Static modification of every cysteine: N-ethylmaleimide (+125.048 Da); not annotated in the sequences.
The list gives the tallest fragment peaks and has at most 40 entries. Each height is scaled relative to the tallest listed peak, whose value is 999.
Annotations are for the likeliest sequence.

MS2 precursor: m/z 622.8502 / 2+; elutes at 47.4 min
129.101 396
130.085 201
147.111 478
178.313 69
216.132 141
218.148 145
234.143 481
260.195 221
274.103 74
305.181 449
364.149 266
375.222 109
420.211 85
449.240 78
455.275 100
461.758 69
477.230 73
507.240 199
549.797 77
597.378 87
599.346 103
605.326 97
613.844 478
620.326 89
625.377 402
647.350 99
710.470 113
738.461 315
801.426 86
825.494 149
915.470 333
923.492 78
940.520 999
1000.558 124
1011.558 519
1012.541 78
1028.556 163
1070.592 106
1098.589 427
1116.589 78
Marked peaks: 147.111 = y(1) +K, 234.143 = y(2) +S, 305.181 = y(3) +A, 420.211 = y(4) +D, 507.240 = y(5) +S, 620.326 = y(6) +L, 455.275 = b(4), 625.377 = b(6) +GL, 738.461 = b(7) +L, 825.494 = b(8) +S, 940.520 = b(9) +D, 1011.558 = b(10) +A, 1098.589 = b(11) +S, 549.797 = b(11)^2+, 129.101 = y(1)-18, 130.085 = y(1)-17, 216.132 = y(2)-18, 1070.592 = y(11)-18, 923.492 = b(9)-17, 461.758 = b(9)-18^2+, 597.378 = a(6), 710.470 = a(7), 613.844 = p-18^2+, 274.103 = int SDA
Possible peptides:
- RNLAGLLSDASK, high, 99%
Monoisotopic mass: 1243.6884 Da; Explained intensity: 75%; Cleavages seen: 7 of 11; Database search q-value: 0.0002; Precursor neutral mass: 1243.686 Da; Order not fixed by the main ion series: R1-A4, G5-L6

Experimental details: Species listed for the study: Yarrowia lipolytica and Rhodotorula toruloides. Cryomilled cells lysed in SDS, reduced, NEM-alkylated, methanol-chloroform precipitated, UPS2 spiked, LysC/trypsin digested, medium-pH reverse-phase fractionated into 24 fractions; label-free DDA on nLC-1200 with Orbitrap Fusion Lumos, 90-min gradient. Sample conditions: strain: IFO0880; material: cells; method: label-free data-dependent acquisition, Orbitrap Fusion Lumos. enzyme=trypsin. Fragmentation | HCD.